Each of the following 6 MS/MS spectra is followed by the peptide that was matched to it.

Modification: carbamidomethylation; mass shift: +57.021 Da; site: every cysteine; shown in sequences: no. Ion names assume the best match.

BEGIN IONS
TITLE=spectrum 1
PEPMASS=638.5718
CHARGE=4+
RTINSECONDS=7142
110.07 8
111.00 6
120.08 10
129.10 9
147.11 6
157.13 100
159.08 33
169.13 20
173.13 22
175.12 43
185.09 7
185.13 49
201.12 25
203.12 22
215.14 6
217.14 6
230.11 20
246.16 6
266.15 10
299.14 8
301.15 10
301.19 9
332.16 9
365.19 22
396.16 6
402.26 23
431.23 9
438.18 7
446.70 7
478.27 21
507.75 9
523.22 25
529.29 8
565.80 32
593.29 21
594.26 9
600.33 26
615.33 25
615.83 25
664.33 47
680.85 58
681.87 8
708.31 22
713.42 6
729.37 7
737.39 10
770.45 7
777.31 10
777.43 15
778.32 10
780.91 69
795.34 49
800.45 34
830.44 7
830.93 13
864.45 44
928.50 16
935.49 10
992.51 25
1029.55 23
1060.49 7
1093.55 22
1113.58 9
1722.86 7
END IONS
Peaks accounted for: 175.12 [y1 +R] | 402.26 [y3 +AR] | 565.80 [y10++] | 615.33 [y11++ +V] | 680.85 [y12++ +M] | 737.39 [y13++ +I] | 780.91 [y14++ +S] | 830.44 [y15++ +V] | 523.22 [b5] | 594.26 [b6 +A] | 708.31 [b7 +N] | 795.34 [b8 +S] | 446.70 [b9++ +P] | 507.75 [y9-NH3++] | 778.32 [b8-NH3] | 438.18 [b9-NH3++] | 299.14 [internal NSP] | 332.16 [internal SIM] | 431.23 [internal VSIM] | 110.07 [imm. H] | 615.83 [y11++ 13C]
Putative IDs:
1. N[+0.9840]GNHVANSPVSIMVVQSEIGDARR: 85%
2. NGN[+0.9840]HVANSPVSIMVVQSEIGDARR: 15%
The doubt is over which residue is modified.
Mass error: -1.1 ppm | Backbone bonds with an ion: 12 of 23 | From protein: Filamin-B (FLNB, O75369) | Protein's organism: Homo sapiens

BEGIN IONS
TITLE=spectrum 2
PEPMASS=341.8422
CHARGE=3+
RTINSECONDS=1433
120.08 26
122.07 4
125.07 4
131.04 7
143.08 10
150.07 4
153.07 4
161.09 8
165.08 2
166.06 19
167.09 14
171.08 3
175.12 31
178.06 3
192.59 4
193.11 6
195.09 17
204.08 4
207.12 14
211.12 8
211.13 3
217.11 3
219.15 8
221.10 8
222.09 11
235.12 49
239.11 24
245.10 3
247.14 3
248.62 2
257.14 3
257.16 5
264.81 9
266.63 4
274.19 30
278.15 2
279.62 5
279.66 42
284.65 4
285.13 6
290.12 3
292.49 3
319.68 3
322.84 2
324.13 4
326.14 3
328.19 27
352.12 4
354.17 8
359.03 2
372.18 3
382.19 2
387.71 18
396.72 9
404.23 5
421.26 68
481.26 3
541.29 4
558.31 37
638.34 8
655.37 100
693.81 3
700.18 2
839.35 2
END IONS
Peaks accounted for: 175.12 [y1 +R] | 274.19 [y2 +V] | 421.26 [y3 +F] | 211.13 [y3++] | 558.31 [y4 +H] | 279.66 [y4++] | 655.37 [y5 +P] | 328.19 [y5++] | 396.72 [y6++ +H] | 264.81 [y6+++] | 131.04 [b1 +[+43.0058]-S] | 257.16 [y2-NH3] | 404.23 [y3-NH3] | 541.29 [y4-NH3] | 638.34 [y5-NH3] | 207.12 [internal HP-CO] | 211.12 [internal TH-CO] | 219.15 [internal FV-CO] | 221.10 [internal TH-H2O] | 235.12 [internal HP] | 239.11 [internal TH] | 247.14 [internal FV] | 257.14 [internal HF-CO] | 285.13 [internal HF] | 372.18 [internal HPH] | 382.19 [internal PHF] | 481.26 [internal PHFV] | 120.08 [imm. F]
Putative IDs:
1. [+43.0058]-STHPHFVR: 99%
Mass error: +0.2 ppm | Backbone bonds with an ion: 7 of 7

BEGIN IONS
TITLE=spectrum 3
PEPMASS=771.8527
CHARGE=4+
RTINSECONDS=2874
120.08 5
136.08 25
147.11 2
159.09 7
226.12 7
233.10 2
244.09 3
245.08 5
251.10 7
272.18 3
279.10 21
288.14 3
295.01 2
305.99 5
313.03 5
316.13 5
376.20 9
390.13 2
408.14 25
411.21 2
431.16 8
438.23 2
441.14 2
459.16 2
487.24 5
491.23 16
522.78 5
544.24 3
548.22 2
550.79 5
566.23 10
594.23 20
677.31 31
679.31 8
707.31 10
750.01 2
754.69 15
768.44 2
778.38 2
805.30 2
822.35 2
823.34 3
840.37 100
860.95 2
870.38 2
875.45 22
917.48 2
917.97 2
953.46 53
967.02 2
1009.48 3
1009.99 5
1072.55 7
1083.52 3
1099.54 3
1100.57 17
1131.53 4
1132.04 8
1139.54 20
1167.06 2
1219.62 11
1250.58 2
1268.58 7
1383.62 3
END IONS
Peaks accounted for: 376.20 [y3 +SNR] | 491.23 [y4 +D] | 677.31 [y5 +W] | 840.37 [y6 +Y] | 953.46 [y7 +I] | 1139.54 [y8 +W] | 1268.58 [y9 +E] | 1383.62 [y10 +D] | 823.34 [y6-NH3] | 1250.58 [y9-H2O] | 245.08 [internal DE] | 251.10 [internal YD-CO] | 279.10 [internal YD] | 288.14 [internal EW-CO] | 316.13 [internal EW] | 390.13 [internal YDE-H2O] | 408.14 [internal YDE] | 431.16 [internal DEW] | 544.24 [internal DEWI] | 594.23 [internal YDEW] | 120.08 [imm. F] | 136.08 [imm. Y] | 159.09 [imm. W]
Putative IDs:
1. [+43.0058]-M[+15.9949]LVHFERWSHRYDEWIYWDSNR: 90%
Mass error: -2.2 ppm | Backbone bonds with an ion: 8 of 21 | From protein: PHD finger protein 20-like protein 1 (PHF20L1, A8MW92) | Protein's organism: Homo sapiens

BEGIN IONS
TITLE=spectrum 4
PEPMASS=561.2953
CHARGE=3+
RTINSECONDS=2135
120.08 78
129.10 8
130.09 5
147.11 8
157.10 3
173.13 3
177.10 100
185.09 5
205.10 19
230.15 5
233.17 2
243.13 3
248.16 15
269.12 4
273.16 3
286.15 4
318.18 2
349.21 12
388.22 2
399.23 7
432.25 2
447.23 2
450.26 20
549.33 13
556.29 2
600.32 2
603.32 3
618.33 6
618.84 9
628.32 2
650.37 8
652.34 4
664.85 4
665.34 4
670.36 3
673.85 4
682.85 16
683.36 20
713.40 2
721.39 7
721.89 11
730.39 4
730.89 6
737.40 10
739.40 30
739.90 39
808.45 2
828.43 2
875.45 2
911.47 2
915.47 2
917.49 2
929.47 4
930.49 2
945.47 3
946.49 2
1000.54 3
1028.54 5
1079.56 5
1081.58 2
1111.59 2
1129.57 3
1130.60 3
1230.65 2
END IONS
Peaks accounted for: 147.11 [y1 +K] | 248.16 [y2 +T] | 349.21 [y3 +T] | 450.26 [y4 +T] | 549.33 [y5 +V] | 650.37 [y6 +T] | 737.40 [y7 +S] | 808.45 [y8 +A] | 1079.56 [y11 +PSS] | 618.33 [y12++ +R] | 682.85 [y13++ +E] | 739.40 [y14++ +L] | 205.10 [b2 +GF] | 318.18 [b3 +L] | 447.23 [b4 +E] | 603.32 [b5 +R] | 945.47 [b9] | 129.10 [y1-H2O] | 130.09 [y1-NH3] | 230.15 [y2-H2O] | 432.25 [y4-H2O] | 673.85 [y13-H2O++] | 730.39 [y14-H2O++] | 683.36 [b6-NH3] | 177.10 [a2] | 917.49 [a9] | 157.10 [internal PS-CO] | 185.09 [internal PS] | 243.13 [internal LE] | 286.15 [internal ER] | 399.23 [internal LER] | 120.08 [imm. F] | 618.84 [y12++ 13C] | 730.89 [y14-H2O++ 13C] | 739.90 [y14++ 13C]
Putative IDs:
1. GFLERPSSASTVTTTK: 99%
Mass error: -2.5 ppm | Backbone bonds with an ion: 12 of 15 | From protein: V-set and immunoglobulin domain-containing protein 2 (VSIG2, Q96IQ7) | Protein's organism: Homo sapiens

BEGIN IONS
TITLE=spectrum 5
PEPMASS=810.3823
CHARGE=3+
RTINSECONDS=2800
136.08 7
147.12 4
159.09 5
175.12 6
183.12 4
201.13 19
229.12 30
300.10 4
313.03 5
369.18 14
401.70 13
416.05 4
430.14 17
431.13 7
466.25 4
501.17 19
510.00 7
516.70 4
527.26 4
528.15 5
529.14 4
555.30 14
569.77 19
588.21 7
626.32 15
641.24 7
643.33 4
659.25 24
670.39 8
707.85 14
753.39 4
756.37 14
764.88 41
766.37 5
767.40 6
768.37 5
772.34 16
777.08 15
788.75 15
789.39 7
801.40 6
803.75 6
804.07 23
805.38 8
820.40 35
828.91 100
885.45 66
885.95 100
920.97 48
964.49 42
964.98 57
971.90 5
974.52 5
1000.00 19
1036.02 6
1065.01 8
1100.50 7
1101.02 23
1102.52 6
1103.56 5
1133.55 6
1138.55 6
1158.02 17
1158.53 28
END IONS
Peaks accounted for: 175.12 [y1 +R] | 555.30 [y5] | 756.37 [y8 +GGS] | 1138.55 [y12] | 569.77 [y12++] | 626.32 [y13++ +L] | 707.85 [y14++ +Y] | 764.88 [y15++ +N] | 828.91 [y16++ +Q] | 885.45 [y17++ +I] | 920.97 [y18++ +A] | 964.49 [y19++ +S] | 1000.00 [y20++ +A] | 820.40 [y16-NH3++] | 136.08 [imm. Y] | 885.95 [y17++ 13C] | 964.98 [y19++ 13C]
Putative IDs:
1. [+42.0106]-LDCASAIQNYLSGTHGGSPGPER: 90%
Mass error: +7.1 ppm | Backbone bonds with an ion: 12 of 22 | From protein: UNC5C-like protein (UNC5CL, Q8IV45) | Protein's organism: Homo sapiens

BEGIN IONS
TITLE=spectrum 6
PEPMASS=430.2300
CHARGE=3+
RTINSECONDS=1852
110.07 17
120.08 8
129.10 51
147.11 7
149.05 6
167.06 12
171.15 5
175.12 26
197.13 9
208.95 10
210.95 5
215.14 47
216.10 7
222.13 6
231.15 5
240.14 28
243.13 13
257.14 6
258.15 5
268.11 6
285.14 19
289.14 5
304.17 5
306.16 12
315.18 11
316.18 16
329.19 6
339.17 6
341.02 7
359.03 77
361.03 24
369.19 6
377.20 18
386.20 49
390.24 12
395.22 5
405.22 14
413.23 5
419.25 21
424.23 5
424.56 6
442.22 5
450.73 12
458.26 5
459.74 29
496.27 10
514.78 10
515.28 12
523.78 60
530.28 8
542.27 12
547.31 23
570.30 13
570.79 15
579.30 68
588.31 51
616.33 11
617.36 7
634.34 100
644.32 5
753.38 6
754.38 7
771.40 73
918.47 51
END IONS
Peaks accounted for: 175.12 [y1 +R] | 306.16 [y2 +M] | 419.25 [y3 +L] | 547.31 [y4 +Q] | 634.34 [y5 +S] | 771.40 [y6 +H] | 386.20 [y6++] | 918.47 [y7 +F] | 459.74 [y7++] | 523.78 [y8++ +K] | 588.31 [y9++ +E] | 243.13 [b2 +IE] | 289.14 [y2-NH3] | 530.28 [y4-NH3] | 616.33 [y5-H2O] | 754.38 [y6-NH3] | 377.20 [y6-H2O++] | 450.73 [y7-H2O++] | 514.78 [y8-H2O++] | 579.30 [y9-H2O++] | 215.14 [a2] | 424.23 [prec-H2O+++] | 424.56 [prec-NH3+++] | 216.10 [internal SQ] | 240.14 [internal EK-H2O] | 257.14 [internal FH-CO] | 258.15 [internal EK] | 285.14 [internal FH] | 405.22 [internal EKF] | 413.23 [internal KFH] | 542.27 [internal EKFH] | 110.07 [imm. H] | 120.08 [imm. F] | 515.28 [y8-H2O++ 13C]
Putative IDs:
1. IEKFHSQLMR: 90%
Mass error: -5.9 ppm | Backbone bonds with an ion: 9 of 9 | From protein: Signal recognition particle 9 kDa protein (SRP9, P49458) | Protein's organism: Homo sapiens

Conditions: Sampled organism(s): Homo sapiens. Protein digestion was performed with trypsin. Ions fragmented via HCD.